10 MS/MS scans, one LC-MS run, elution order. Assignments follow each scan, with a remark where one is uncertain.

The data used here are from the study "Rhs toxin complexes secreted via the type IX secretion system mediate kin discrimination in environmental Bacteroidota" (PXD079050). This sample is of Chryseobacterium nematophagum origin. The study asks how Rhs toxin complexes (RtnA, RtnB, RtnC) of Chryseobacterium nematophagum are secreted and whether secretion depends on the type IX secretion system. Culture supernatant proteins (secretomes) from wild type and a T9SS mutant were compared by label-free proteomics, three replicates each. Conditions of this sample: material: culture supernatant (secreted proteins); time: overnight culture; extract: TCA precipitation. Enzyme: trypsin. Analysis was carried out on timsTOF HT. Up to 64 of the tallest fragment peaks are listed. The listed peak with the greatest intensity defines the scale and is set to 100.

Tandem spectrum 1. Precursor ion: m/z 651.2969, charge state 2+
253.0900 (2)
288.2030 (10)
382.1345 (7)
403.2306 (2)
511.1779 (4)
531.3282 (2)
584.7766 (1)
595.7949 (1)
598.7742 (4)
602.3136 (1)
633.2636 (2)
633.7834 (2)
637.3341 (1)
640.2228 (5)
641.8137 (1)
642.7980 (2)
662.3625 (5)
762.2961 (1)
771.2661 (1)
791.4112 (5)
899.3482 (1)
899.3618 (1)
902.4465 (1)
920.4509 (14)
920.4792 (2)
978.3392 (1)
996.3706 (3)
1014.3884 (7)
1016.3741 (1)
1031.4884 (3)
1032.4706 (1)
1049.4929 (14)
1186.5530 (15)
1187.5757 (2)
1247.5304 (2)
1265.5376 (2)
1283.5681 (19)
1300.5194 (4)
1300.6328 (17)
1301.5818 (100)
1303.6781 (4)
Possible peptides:
1) NFGGRDDDHLR (50%)
2) NFGGRDDHDLR (5%)
The order of two neighbouring residues is in doubt.
Precursor neutral mass: 1300.579 Da
Assigned peaks, taking the likeliest candidate: y2 = 288.2030; y10 = 1187.5757; b9 = 1014.3884; precursor-NH3 2+ = 642.7980

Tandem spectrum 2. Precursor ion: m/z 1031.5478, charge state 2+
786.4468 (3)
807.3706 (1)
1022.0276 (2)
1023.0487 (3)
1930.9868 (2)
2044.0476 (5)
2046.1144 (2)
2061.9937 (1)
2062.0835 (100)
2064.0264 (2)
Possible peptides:
1) AVQYVMDKNNIPSQIVSR (60%)
Precursor neutral mass: 2061.081 Da
Assigned peaks: y7 = 786.4468; b7 = 807.3706; precursor = 2062.0835

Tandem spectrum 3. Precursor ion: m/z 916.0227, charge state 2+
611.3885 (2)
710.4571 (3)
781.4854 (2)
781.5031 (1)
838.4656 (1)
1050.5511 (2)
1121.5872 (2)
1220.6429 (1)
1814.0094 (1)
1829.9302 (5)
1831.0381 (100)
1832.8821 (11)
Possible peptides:
1) KVGVQVVAPDQSSLIYK (90%)
Chemical formula: C83H139N21O25
Matched intensity: 86%
Precursor neutral mass: 1830.031 Da
Order taken from the database: K1-V6, P9-D10, Q11-K17
Assigned peaks: y7 = 838.4656; y9 = 1050.5511; y10 = 1121.5872; y11 = 1220.6429; b6 = 611.3885; b7 = 710.4571; b8 = 781.4854; precursor = 1831.0381

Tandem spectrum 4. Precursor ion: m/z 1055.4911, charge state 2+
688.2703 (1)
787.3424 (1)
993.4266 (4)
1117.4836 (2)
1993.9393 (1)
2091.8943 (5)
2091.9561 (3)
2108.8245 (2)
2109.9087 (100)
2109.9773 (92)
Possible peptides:
1) DGSYHQVDSDQLSFELAAK (60%)
Precursor neutral mass: 2108.968 Da
Assigned peaks: b6 = 688.2703; b7 = 787.3424; precursor = 2109.9773

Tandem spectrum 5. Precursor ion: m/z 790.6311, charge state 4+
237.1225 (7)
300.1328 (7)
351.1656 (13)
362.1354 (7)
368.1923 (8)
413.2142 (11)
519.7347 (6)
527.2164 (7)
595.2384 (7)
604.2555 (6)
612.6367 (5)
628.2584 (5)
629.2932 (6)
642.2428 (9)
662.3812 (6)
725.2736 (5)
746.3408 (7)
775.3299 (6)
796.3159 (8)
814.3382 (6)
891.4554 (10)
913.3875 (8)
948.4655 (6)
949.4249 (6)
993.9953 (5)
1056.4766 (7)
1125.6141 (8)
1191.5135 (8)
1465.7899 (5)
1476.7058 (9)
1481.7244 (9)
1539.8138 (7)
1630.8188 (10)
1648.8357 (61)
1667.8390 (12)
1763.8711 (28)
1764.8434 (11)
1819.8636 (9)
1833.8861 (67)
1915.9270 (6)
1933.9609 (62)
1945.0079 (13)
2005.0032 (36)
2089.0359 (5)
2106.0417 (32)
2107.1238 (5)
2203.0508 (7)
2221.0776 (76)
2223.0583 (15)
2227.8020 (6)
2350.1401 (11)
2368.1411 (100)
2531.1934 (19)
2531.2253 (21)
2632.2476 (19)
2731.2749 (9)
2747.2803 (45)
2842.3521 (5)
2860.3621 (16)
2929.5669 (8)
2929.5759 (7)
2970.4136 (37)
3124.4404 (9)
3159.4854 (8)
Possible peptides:
1) GNQIDTYFDTAVADPFRDLENDSQATKK (90%)
Chemical formula: C136H207N37O50
Matched intensity: 64%
Precursor neutral mass: 3158.495 Da
Order taken from the database: G1-Q3, V12-A13, P15-E20, N21-D22, S23-K28
Assigned peaks: y6 = 662.3812; y8 = 891.4554; y14 = 1648.8357; y15 = 1763.8711; y17 = 1933.9609; y18 = 2005.0032; y19 = 2106.0417; y20 = 2221.0776; y21 = 2368.1411; y22 = 2531.1934; y23 = 2632.2476; y24 = 2747.2803; y25 = 2860.3621; b3 = 300.1328; b4 = 413.2142; b6 = 629.2932; y14-H2O = 1630.8188; y17-H2O = 1915.9270; y18-H2O 2+ = 993.9953; y19-NH3 = 2089.0359; y20-H2O = 2203.0508; y21-H2O = 2350.1401; y25-H2O = 2842.3521; y26-H2O = 2970.4136; b7-NH3 = 775.3299; precursor = 3159.4854; int(DTYF) = 527.2164

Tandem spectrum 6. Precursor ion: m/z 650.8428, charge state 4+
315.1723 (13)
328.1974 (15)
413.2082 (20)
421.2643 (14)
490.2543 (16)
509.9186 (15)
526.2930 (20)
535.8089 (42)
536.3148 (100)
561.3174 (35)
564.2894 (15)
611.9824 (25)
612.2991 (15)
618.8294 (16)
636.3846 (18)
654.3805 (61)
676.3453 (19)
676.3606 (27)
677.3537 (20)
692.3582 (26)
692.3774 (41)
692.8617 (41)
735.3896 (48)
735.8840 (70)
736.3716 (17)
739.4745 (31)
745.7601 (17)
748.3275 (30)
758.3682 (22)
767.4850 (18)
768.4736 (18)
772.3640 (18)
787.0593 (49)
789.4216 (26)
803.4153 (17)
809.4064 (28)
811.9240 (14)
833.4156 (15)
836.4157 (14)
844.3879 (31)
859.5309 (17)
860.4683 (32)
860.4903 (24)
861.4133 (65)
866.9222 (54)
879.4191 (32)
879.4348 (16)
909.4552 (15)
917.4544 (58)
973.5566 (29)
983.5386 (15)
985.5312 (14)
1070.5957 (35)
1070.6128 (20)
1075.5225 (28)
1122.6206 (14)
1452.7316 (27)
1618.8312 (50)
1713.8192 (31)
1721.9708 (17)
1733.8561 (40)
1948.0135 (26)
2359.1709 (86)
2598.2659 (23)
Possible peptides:
1) LKPISDITDFSFDFDDLDLKKK (90%)
Chemical formula: C120H186N26O38
Matched intensity: 32%
Precursor neutral mass: 2599.342 Da
Order taken from the database: L1-K2, P3-D6, F14-D15, D16-K22
Assigned peaks: y7 = 859.5309; y9 2+ = 561.3174; y10 2+ = 618.8294; y11 2+ = 692.3582; y12 2+ = 735.8840; y13 2+ = 809.4064; y14 2+ = 866.9222; y15 2+ = 917.4544; y20 = 2359.1709; y20 3+ = 787.0593; b6 = 654.3805; b9 = 983.5386; y7-H2O 2+ = 421.2643; y12-H2O = 1452.7316; y11 2+ M+1 = 692.8617
Probable second peptide in the scan: YGNTTAASIPIALSEAIEK, charge 3, m/z 650.34; its peaks: y8 = 860.4683; b9 = 879.4191; y9 = 973.5566; y10 = 1070.6128

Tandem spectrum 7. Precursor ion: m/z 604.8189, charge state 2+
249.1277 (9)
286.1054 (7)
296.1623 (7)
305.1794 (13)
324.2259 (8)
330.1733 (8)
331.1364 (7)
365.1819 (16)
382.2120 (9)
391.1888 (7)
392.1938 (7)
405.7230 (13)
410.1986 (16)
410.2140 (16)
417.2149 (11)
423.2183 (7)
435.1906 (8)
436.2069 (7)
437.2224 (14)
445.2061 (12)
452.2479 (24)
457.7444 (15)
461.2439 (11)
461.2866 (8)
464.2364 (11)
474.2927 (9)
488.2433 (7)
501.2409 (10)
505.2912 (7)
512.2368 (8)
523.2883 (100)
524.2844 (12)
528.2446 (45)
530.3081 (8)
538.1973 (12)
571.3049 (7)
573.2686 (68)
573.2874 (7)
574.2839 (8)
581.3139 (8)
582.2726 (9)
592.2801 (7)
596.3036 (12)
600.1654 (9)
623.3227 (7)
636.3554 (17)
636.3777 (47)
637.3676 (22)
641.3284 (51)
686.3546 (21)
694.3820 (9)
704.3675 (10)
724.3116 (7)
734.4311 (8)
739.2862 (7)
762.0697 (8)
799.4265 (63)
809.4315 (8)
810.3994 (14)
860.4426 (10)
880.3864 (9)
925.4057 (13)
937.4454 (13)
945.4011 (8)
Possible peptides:
1) (pyro)-QLANYLAFTGK (99%)
Chemical formula: C57H85N13O16
Matched intensity: 40%
Precursor neutral mass: 1207.623 Da
Order taken from the database: Q1-A3, T9-K11
Assigned peaks: y3 = 305.1794; y4 = 452.2479; y5 = 523.2883; y6 = 636.3777; y7 = 799.4265; b3 = 296.1623; b4 = 410.1986; b5 = 573.2686; b6 = 686.3546; b4-H2O = 392.1938; a4 = 382.2120; precursor-NH3 2+ = 596.3036

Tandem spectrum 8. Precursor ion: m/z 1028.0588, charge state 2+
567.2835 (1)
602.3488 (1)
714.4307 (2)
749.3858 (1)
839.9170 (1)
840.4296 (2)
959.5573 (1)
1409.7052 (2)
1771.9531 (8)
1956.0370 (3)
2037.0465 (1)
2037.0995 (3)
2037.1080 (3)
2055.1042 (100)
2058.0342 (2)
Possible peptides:
1) VPSPGESITEVEIATWLVK (90%)
Chemical formula: C94H151N21O30
Matched intensity: 88%
Precursor neutral mass: 2054.103 Da
Order taken from the database: P2-S3, P4-E6, S7-V11, E12-K19
Assigned peaks: y8 = 959.5573; y16 = 1771.9531; y18 = 1956.0370; b6 = 567.2835; b8-H2O = 749.3858; precursor = 2055.1042

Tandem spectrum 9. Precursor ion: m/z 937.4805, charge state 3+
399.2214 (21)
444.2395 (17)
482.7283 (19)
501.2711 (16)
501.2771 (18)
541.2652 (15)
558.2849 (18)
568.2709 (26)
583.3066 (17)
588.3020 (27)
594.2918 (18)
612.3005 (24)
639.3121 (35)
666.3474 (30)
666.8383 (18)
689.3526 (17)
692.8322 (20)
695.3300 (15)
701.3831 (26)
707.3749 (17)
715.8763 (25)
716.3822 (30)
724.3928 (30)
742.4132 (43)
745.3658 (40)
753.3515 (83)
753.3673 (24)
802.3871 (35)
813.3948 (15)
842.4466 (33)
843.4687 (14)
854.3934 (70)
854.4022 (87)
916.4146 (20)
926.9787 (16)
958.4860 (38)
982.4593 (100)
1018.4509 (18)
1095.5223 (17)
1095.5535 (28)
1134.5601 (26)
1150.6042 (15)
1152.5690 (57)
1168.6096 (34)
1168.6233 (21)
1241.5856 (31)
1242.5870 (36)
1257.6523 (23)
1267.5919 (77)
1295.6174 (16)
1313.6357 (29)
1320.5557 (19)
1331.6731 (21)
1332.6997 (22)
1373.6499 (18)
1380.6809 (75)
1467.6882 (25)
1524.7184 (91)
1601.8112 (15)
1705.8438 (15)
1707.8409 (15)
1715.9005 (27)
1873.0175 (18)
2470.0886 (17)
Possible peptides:
1) GVSSLNALTDPLYVIDGLQTNATEYR (99%)
Chemical formula: C123H196N32O43
Matched intensity: 49%
Precursor neutral mass: 2809.420 Da
Order taken from the database: G1-L5, A7-L8, P11-L12, T23-R26
Assigned peaks: y4 = 568.2709; y5 = 639.3121; y6 = 753.3515; y7 = 854.4022; y8 = 982.4593; y9 = 1095.5535; y10 = 1152.5690; y11 = 1267.5919; y12 = 1380.6809; y16 2+ = 926.9787; b5 = 444.2395; b6 = 558.2849; b8 = 742.4132; b9 = 843.4687; b10 = 958.4860; b12 = 1168.6233; b13 = 1331.6731; b17 = 1715.9005; y8-H2O 2+ = 482.7283; y10-H2O = 1134.5601; y14-NH3 2+ = 813.3948; b6-NH3 = 541.2652; b7-NH3 = 612.3005; b8-H2O = 724.3928; b12-H2O = 1150.6042; int(IDGL) = 399.2214

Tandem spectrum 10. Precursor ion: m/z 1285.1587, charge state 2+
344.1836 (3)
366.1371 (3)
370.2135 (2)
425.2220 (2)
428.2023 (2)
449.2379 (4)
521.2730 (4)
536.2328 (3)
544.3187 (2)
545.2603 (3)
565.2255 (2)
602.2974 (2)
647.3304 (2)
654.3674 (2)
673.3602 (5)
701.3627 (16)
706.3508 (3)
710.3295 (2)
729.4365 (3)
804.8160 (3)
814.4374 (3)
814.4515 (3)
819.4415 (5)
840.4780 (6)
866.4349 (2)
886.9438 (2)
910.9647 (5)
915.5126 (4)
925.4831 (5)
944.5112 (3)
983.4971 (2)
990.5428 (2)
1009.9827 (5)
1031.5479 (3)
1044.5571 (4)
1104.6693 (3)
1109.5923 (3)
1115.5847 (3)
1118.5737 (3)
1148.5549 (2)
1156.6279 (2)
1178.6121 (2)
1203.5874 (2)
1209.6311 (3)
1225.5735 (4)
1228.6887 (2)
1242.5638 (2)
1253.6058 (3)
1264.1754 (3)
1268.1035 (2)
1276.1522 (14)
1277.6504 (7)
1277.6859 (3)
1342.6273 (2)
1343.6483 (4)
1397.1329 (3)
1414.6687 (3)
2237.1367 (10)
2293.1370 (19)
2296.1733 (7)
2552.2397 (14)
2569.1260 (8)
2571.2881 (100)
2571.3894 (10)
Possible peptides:
1) YLGPNGVLQTLATGSYDIWANTSK (90%)
Chemical formula: C116H177N29O37
Matched intensity: 22%
Precursor neutral mass: 2568.303 Da
Order taken from the database: Y1-L2, P4-G6, Q9-L11, T13-D17, W19-A20, N21-K24
Assigned peaks: y4 = 449.2379; y6 = 706.3508; y7 = 819.4415; y12 = 1342.6273; y21 2+ = 1118.5737; y22 = 2293.1370; b6 = 602.2974; b7 = 701.3627; b8 = 814.4515; b11 = 1156.6279; b9-NH3 = 925.4831; precursor-H2O 2+ = 1276.1522